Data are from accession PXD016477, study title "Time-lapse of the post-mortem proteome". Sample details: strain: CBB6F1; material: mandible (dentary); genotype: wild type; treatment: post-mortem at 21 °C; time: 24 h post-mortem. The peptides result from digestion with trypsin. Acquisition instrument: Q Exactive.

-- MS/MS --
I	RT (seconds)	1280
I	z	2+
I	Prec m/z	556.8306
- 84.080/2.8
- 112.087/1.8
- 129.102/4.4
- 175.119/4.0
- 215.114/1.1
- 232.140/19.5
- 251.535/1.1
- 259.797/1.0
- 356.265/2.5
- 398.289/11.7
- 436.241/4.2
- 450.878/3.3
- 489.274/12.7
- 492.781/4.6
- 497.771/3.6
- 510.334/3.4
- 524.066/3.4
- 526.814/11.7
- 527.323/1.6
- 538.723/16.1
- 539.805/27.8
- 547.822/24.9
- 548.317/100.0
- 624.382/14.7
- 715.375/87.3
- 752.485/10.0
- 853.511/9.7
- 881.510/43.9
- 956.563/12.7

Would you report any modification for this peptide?
Negative.

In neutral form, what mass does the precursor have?
Subtract 1.00728 from the m/z and multiply the result by 2: 1111.647 Da.

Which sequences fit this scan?
KLRPEKEGR (almost certain)

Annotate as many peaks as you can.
[(548.317, "precursor-NH3^2"), (715.375, "y6"), (881.510, "b7"), (547.822, "precursor-H2O^2"), (232.140, "y2"), (624.382, "b5"), (489.274, "y4"), (398.289, "b3"), (752.485, "b6"), (492.781, "y8^2"), (436.241, "y7^2"), (175.119, "y1"), (84.080, "K-NH3 immonium"), (112.087, "R-NH3 immonium"), (215.114, "y2-NH3")]

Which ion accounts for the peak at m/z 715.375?
m/z 715.375 is labelled y6, which refers to the last 6 residues (PEKEGR), charge 1+.

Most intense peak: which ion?
m/z 548.317, ion precursor-NH3^2, the whole peptide after loss of ammonia.

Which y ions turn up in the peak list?
y1, y2, y4, y6, y7 and y8.

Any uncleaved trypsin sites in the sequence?
2: after K1 and K6.